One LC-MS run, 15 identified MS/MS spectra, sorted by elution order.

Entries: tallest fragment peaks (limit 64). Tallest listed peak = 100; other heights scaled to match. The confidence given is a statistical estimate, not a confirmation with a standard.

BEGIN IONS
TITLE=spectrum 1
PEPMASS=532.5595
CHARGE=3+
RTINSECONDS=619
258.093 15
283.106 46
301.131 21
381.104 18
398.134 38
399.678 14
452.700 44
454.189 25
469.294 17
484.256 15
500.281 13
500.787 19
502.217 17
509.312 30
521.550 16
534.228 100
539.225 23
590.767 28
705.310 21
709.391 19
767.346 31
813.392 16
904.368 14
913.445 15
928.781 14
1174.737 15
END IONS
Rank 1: EGNDLYHEM[Oxidation]QDTK (confidence 90%)
Source protein: ATP synthase subunit beta (atpD, Q1CX36)
Species: Myxococcus xanthus
Labelled peaks:
534.228 → y8++
283.106 → b3-H2O
452.700 → y7++
398.134 → b4-H2O
590.767 → y9++
705.310 → y11++
301.131 → internal YH
904.368 → y7

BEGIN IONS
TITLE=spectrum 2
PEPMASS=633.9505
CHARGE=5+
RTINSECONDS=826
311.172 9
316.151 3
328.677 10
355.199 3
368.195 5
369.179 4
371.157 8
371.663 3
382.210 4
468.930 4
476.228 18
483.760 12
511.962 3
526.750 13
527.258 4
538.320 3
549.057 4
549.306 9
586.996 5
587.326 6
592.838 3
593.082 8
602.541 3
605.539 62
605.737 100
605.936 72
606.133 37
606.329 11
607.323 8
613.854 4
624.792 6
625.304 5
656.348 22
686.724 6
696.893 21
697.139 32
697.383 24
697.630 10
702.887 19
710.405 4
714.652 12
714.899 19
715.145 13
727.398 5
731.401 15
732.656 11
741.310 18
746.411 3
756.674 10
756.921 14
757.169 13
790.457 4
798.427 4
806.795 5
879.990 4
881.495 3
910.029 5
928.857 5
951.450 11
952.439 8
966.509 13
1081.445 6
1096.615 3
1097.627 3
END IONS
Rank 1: AAPAAPAAQPKPPAPAPEKPAAAKPAAAPAQAGGR (confidence 90%)
Source protein: Acetyltransferase component of pyruvate dehydrogenase complex (pdhC, Q1D8Y6)
Species: Myxococcus xanthus
Labelled peaks:
605.737 → y33^5 M+1
605.936 → y33^5 M+2
605.539 → y33^5
606.133 → y33^5 M+3
656.348 → y7
702.887 → y16++
731.401 → y24+++
966.509 → y11
483.760 → y11++
328.677 → y7++
311.172 → b4
587.326 → y19+++ M+1
586.996 → y19+++
928.857 → y30+++
727.398 → y8
798.427 → y9
468.930 → y16+++
382.210 → b5
879.990 → y19++
881.495 → b19++
1096.615 → y24++

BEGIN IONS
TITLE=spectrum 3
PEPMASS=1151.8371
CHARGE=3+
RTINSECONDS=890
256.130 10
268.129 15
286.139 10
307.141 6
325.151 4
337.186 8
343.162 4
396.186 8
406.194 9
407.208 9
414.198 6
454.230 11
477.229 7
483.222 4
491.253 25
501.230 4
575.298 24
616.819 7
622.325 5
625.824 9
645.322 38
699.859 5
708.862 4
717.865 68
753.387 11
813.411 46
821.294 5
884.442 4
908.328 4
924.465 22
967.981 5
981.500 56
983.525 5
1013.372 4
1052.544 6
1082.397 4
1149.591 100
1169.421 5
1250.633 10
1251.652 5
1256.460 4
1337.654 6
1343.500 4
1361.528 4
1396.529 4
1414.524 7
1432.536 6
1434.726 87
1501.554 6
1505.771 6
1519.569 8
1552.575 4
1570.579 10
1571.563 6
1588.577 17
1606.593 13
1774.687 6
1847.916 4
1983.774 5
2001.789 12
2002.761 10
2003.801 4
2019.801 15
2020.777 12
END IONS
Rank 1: DGGSSSSSSSSSSSSSASSPASSAPSTPAPAPAPAASGDK (confidence 90%)
Source protein: Regulatory protein, FmdB family (MXAN_3699, Q1D637)
Species: Myxococcus xanthus
Labelled peaks:
1149.591 → y13
1434.726 → y16
717.865 → y16++
981.500 → y11
813.411 → y9
645.322 → y7
491.253 → y11++
575.298 → y13++
924.465 → y21++
1588.577 → b19-H2O
268.129 → internal PST-H2O
2019.801 → b24
1606.593 → b19
2001.789 → b24-H2O
753.387 → y17++
454.230 → internal PSTPA
286.139 → internal PST
256.130 → internal SPA
1250.633 → y14
407.208 → y9++
406.194 → y4
625.824 → y14++
337.186 → internal PAPA
1519.569 → b18
477.229 → y5
1414.524 → b17-H2O
616.819 → y14-H2O++
1432.536 → b17
1501.554 → b18-H2O
1052.544 → y12
414.198 → internal PASSA
1505.771 → y17
1337.654 → y15
1774.687 → b21
967.981 → y22++
821.294 → b10-H2O
1169.421 → b14-H2O
1256.460 → b15-H2O
343.162 → internal ASSP
1082.397 → b13-H2O
1847.916 → y21
908.328 → b11-H2O
884.442 → y10
708.862 → y16-H2O++
1343.500 → b16-H2O
1013.372 → b12

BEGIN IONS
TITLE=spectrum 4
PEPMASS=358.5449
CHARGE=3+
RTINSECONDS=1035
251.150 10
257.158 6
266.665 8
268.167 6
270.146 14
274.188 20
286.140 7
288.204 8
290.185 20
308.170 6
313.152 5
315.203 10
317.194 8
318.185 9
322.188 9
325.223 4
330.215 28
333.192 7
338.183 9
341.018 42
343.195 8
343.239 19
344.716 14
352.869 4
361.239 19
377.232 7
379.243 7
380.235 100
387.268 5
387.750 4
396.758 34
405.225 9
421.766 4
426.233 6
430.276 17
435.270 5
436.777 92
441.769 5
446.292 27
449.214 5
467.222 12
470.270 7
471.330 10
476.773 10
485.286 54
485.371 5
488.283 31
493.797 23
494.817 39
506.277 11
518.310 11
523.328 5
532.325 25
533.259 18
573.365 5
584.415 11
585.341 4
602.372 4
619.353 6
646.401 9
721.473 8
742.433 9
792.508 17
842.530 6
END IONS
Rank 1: SNIARPFIR (confidence 99%)
Source protein: Probable ATP-binding protein YbiT (MXAN_4586, Q1D3L9)
Species: Myxococcus xanthus
Labelled peaks:
380.235 → y6++
436.777 → y7++
485.286 → y8-NH3++
532.325 → y4
493.797 → y8++
344.716 → y5++
742.433 → y6-NH3
266.665 → y4++
288.204 → y2
435.270 → y3
352.869 → precursor-NH3+++
Looks chimeric with: TGALTPVAHLKPVK, charge 4, m/z 358.72; its peaks: b4 343.195, y4 471.330, y5 584.415, y6 721.473, y7 792.508

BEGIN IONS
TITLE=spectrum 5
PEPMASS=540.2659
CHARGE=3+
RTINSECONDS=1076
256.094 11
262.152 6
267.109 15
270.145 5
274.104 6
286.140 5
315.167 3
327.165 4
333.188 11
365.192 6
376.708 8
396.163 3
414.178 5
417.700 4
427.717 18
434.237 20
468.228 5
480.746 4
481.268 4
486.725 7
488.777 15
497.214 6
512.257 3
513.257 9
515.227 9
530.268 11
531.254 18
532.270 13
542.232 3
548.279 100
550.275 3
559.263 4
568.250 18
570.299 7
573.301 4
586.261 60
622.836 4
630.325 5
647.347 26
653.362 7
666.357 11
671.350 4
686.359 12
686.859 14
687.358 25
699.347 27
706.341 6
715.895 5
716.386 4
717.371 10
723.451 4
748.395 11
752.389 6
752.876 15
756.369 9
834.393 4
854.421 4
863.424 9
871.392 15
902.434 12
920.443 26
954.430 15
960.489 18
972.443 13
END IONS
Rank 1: HEFTAIGDTVNTASR (confidence 99%)
Source protein: Adenylate cyclase (MXAN_3956, Q1D5D7)
Species: Myxococcus xanthus
Labelled peaks:
548.279 → y5
586.261 → b5
699.347 → b6
647.347 → y6
920.443 → y9
434.237 → y4
531.254 → y5-NH3
568.250 → b5-H2O
267.109 → b2
954.430 → b9-H2O
871.392 → b8
972.443 → b9
902.434 → y9-H2O
748.395 → y7
333.188 → y3
530.268 → y5-H2O
256.094 → internal GDT-H2O
863.424 → y8
515.227 → b4
756.369 → b7
486.725 → b9++
497.214 → b4-H2O
274.104 → internal GDT
262.152 → y2
630.325 → y6-NH3
414.178 → b3
286.140 → internal IGD
671.350 → a6
396.163 → b3-H2O
315.167 → internal TVN

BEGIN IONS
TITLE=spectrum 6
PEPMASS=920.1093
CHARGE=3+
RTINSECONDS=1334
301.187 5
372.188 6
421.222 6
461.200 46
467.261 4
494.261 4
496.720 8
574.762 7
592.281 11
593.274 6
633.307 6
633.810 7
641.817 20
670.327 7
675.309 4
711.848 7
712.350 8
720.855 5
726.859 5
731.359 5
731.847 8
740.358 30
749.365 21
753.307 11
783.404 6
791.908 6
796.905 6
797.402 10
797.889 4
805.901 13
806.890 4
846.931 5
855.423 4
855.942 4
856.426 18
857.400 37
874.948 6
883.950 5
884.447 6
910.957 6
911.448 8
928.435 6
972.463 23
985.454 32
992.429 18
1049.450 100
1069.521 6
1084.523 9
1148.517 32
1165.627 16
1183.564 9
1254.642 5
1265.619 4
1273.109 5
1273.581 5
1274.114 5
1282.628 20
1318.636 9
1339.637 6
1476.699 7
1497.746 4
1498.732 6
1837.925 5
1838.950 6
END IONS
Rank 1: NVGTLDKEDPNVGTGLVGAPAC[Carbamidomethyl]GDVM[Oxidation]R (confidence 99%)
Source protein: Iron-sulfur cluster assembly scaffold protein IscU (iscU, Q1D2G5)
Species: Myxococcus xanthus
Labelled peaks:
1049.450 → y10
461.200 → y8++
857.400 → y8-CH4SO
1148.517 → y11
985.454 → y10-CH4SO
740.358 → b15-H2O++
972.463 → b9
749.365 → b15++
1282.628 → b12
641.817 → b12++
992.429 → y9
805.901 → b16++
592.281 → b11++
753.307 → y6
797.402 → b16-NH3++
1084.523 → y11-CH4SO
1318.636 → y13
1183.564 → b11
712.350 → b14-NH3++
496.720 → y9++
711.848 → b14-H2O++
670.327 → b13++
633.810 → b12-NH3++ M+1
1476.699 → y15
574.762 → y11++
421.222 → y3
593.274 → y5
633.307 → b12-NH3++
884.447 → b18++ M+1
928.435 → y9-CH4SO
372.188 → b4
874.948 → b18-H2O++
910.957 → b19-NH3++
1069.521 → b10
1339.637 → b13
796.905 → b16-H2O++
846.931 → b17-NH3++
720.855 → b14++
883.950 → b18++
1273.109 → y25++
1837.925 → b19
467.261 → b5-H2O
1265.619 → b12-NH3
1497.746 → b15
855.423 → b17++

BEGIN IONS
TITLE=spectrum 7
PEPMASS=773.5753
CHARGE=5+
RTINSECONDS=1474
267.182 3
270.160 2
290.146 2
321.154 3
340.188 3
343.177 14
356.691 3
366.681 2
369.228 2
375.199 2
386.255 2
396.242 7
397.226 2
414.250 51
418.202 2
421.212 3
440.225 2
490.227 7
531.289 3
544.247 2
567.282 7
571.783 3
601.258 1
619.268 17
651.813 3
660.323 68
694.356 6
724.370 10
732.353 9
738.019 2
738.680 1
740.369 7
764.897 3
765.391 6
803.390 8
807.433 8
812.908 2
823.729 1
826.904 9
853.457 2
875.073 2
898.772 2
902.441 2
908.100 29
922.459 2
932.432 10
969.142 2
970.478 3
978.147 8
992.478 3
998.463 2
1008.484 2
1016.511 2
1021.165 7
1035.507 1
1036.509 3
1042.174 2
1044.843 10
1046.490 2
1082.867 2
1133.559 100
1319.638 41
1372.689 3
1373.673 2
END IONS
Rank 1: SREGGGPVTDGETRPGVPMDESTRPGVPIEALEDEAR (confidence 90%)
Source protein: Serine/threonine protein kinase (MXAN_6570, Q1CY31)
Species: Myxococcus xanthus
Labelled peaks:
908.100 → b27+++
619.268 → y5
932.432 → y8
1044.843 → b31+++
732.353 → y6
826.904 → b17++
978.147 → b29+++
803.390 → y7
490.227 → y4
1021.165 → b30+++
740.369 → b8
992.478 → y18++
340.188 → internal PIE
571.783 → y10++
421.212 → b9++
321.154 → b7++
738.019 → y20+++
544.247 → b6
1008.484 → y28+++
375.199 → y3
1042.174 → y29+++
366.681 → y6++
875.073 → b26+++
998.463 → b20++
601.258 → y5-H2O

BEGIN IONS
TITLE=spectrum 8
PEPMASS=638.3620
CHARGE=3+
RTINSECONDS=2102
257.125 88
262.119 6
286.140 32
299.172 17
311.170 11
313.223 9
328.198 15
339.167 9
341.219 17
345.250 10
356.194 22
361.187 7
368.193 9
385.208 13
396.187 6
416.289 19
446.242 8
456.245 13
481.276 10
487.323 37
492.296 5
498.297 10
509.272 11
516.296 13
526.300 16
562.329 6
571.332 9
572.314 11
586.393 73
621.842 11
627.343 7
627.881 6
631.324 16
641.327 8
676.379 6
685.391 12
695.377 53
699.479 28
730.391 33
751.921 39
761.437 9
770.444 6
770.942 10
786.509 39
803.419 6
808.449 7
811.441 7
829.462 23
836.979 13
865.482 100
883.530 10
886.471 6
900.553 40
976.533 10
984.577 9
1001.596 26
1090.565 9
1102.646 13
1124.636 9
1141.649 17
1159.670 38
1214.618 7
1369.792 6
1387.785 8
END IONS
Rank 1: GQAVGIDLGTTNSLVAAVVK (confidence 99%)
Source protein: Chaperone protein HscA homolog (hscA, Q1D2G2)
Species: Myxococcus xanthus
Labelled peaks:
257.125 → b3
586.393 → y6
900.553 → y9
786.509 → y8
1159.670 → y12
487.323 → y5
286.140 → internal GID
699.479 → y7
1001.596 → y10
356.194 → b4
416.289 → y4
341.219 → internal AVGI
1141.649 → y12-H2O
526.300 → b6
328.198 → a4
385.208 → internal VGID
1102.646 → y11
685.391 → y14-H2O++
509.272 → b6-NH3
345.250 → y3
770.942 → y16-NH3++
883.530 → y9-NH3
984.577 → y10-NH3
339.167 → b4-NH3
571.332 → y12-H2O++
641.327 → b7
1387.785 → y14
811.441 → b9
770.444 → y16-H2O++
627.881 → y13-H2O++
396.187 → b5-NH3
492.296 → y10-H2O++
Looks chimeric with: ALNFVVDLPMR, charge 2, m/z 637.85; its peaks: b3 299.172, b4 446.242, y4 516.296, y5 631.324, y6 730.391, y7 829.462, y8 976.533

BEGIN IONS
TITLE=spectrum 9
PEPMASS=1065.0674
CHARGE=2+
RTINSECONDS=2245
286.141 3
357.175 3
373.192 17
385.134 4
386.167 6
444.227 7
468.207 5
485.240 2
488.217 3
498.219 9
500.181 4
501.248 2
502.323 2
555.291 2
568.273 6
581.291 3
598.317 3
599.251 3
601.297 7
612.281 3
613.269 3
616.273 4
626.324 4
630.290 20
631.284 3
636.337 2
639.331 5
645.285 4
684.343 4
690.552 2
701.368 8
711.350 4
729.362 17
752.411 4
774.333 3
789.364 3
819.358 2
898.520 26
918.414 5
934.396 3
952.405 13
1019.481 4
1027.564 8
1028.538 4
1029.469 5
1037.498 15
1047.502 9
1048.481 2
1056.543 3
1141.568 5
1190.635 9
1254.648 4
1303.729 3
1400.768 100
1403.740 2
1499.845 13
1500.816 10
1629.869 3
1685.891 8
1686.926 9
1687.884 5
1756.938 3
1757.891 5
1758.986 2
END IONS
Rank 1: MLQAGEVPIYEPGLEELIK (confidence 99%)
Source protein: UDP-glucose 6-dehydrogenase (MXAN_1048, Q1DDG4)
Species: Myxococcus xanthus
Labelled peaks:
1400.768 → y12
898.520 → y8
630.290 → b6
729.362 → b7
373.192 → b3
1499.845 → y13
1190.635 → y10
1685.891 → y15
701.368 → a7
1027.564 → y9
444.227 → b4
386.167 → internal QAGE
639.331 → internal PGLEEL
711.350 → b7-H2O
1756.938 → y16
612.281 → b6-H2O
357.175 → internal AGEV
613.269 → b6-NH3
1056.543 → precursor-NH3++
1303.729 → y11
286.141 → internal GEV
501.248 → b5
502.323 → y4

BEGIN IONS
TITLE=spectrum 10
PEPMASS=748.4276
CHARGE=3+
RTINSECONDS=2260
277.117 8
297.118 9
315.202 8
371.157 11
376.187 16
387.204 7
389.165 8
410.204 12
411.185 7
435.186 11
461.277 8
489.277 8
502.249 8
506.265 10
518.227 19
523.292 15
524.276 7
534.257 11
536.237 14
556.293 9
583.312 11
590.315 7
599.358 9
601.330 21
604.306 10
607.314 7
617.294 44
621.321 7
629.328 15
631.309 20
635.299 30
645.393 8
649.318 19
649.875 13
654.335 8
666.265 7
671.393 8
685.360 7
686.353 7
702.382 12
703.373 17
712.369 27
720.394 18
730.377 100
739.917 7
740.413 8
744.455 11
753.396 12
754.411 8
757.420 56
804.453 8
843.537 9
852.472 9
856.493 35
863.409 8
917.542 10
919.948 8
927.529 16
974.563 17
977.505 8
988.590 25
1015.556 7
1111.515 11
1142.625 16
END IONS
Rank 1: TLPHLLELALGGTAVGTGLNAPK (confidence 90%)
Source protein: Fumarate hydratase class II (fumC, P95331)
Species: Myxococcus xanthus
Labelled peaks:
757.420 → y8
856.493 → y9
988.590 → b9
927.529 → y10
1142.625 → y13
649.875 → b13-H2O++
917.542 → b8
599.358 → y6
315.202 → y3
804.453 → b7

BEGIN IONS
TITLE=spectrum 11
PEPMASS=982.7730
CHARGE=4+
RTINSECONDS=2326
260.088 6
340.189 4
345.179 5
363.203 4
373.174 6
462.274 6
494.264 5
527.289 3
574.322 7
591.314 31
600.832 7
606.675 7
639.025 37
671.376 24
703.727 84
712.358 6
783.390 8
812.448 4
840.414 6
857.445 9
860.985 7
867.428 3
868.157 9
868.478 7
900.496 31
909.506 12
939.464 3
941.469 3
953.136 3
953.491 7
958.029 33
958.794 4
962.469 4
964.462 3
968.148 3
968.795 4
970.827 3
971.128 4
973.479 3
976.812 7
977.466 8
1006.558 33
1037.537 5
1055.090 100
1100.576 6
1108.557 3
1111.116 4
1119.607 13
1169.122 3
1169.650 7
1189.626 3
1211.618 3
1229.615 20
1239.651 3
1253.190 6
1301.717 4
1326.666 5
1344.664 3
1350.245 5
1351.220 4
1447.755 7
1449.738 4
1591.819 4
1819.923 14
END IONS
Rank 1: GSDIPELAGLFEPPPAVEPPPPPPAIAAPPPPEPARPSR (confidence 99%)
Source protein: MJ0042 family finger-like domain protein (MXAN_5723, Q1D0G2)
Species: Myxococcus xanthus
Labelled peaks:
1055.090 → y21++
703.727 → y21+++
639.025 → y19+++
1006.558 → y9
958.029 → y19++
591.314 → internal PPPAVE
900.496 → y27+++
671.376 → y20+++
1229.615 → b12
1819.923 → b18
1119.607 → y22++
909.506 → y8
868.157 → y26+++
783.390 → b8
860.985 → y17++
953.491 → b10
606.675 → y18+++
600.832 → y11++
574.322 → y17+++
1100.576 → b11
1253.190 → y25++
840.414 → b9
260.088 → b3
712.358 → b7
373.174 → b4
462.274 → internal PPPAV
1350.245 → y27++
345.179 → a4
1326.666 → b13
494.264 → internal PPAVE
1301.717 → y26++
363.203 → internal PPPA
812.448 → y7
1591.819 → b16
1111.116 → y22-NH3++
340.189 → internal IPE
1211.618 → b12-H2O

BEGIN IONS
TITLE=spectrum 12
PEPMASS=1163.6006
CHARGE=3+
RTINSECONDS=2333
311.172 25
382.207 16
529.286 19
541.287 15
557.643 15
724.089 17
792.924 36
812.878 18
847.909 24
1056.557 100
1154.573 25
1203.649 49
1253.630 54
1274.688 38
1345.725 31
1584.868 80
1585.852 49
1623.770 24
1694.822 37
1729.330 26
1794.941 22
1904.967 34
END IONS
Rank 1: LANLGNAHYEAVGPTDAPLPAAAAFPAELAALSER (confidence 90%)
Source protein: OTU domain-containing protein (MXAN_5456, Q1D174)
Species: Myxococcus xanthus
Labelled peaks:
1056.557 → y10
1584.868 → y16
1253.630 → b12
1203.649 → y11
1274.688 → y12
1694.822 → b17
792.924 → y16++
1904.967 → b19
1345.725 → y13
311.172 → internal PAAA
1154.573 → b11
1623.770 → b16
847.909 → b17++
1794.941 → y18

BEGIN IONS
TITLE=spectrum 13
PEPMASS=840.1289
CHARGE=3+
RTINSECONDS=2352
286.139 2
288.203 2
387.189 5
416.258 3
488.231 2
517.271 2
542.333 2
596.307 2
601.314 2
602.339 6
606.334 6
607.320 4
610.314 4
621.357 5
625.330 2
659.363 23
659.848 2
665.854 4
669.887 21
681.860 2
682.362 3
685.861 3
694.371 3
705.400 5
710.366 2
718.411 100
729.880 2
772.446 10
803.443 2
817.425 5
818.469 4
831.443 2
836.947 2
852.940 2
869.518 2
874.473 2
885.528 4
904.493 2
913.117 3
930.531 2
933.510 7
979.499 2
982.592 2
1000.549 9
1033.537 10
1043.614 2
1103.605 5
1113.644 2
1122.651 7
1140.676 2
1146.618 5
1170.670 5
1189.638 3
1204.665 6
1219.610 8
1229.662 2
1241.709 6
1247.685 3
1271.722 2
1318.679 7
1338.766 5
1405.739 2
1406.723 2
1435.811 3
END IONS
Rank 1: LQVEHPVTELTTGLDLIGWQLR (confidence 99%)
Labelled peaks:
659.363 → y5
1033.537 → b9
772.446 → y6
1000.549 → y8
602.339 → y4
387.189 → internal TGLD
817.425 → b15++
1170.670 → y10
1146.618 → b10
607.320 → b5
885.528 → y7
665.854 → b12-H2O++
1247.685 → b11
694.371 → b13-H2O++
416.258 → y3
1113.644 → y9
1405.739 → b13
904.493 → b8
288.203 → y2
803.443 → b7
1229.662 → b11-H2O
286.139 → internal GLD
1271.722 → y11
517.271 → b9++

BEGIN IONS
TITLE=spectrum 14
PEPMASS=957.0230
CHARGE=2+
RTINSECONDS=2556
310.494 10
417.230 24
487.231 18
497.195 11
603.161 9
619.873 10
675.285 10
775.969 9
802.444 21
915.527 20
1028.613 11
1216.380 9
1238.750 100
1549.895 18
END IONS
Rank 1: EAYPDVPIILGGIEASLR (confidence 90%)
Source protein: Radical SAM domain protein (MXAN_5510, Q1D120)
Species: Myxococcus xanthus
Labelled peaks:
1238.750 → y12
802.444 → y8
915.527 → y9
1549.895 → y15
1028.613 → y10
619.873 → y12++

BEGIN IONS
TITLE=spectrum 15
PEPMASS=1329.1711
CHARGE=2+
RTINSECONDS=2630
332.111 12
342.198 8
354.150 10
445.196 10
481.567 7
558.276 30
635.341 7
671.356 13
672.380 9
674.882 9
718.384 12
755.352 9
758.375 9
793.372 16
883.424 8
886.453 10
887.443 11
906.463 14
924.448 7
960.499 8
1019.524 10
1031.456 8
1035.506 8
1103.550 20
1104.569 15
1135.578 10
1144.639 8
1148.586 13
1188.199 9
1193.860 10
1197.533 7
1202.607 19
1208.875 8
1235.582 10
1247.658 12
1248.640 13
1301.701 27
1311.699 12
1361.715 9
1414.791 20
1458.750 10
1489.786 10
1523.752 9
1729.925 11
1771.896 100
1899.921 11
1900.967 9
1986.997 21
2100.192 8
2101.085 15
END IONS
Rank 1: TDDLLLSQPDTGEQALEIAEMLVR (confidence 90%)
Labelled peaks:
1771.896 → y16
558.276 → b5
1986.997 → y18
671.356 → b6
718.384 → y6
332.111 → b3
1899.921 → y17
886.453 → b8
445.196 → b4
1458.750 → y13
1144.639 → y10

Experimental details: This one is from Myxococcus xanthus DK 1622. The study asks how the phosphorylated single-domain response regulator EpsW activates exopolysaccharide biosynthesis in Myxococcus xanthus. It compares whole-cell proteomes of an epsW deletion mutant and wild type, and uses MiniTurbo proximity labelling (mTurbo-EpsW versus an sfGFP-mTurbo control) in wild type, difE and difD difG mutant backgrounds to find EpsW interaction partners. Experimental condition: strain: DK1622 background; material: cells. Peptides were produced with trypsin as the protease. Fragmentation was carried out by HCD, with Orbitrap Exploris 480 as the instrument.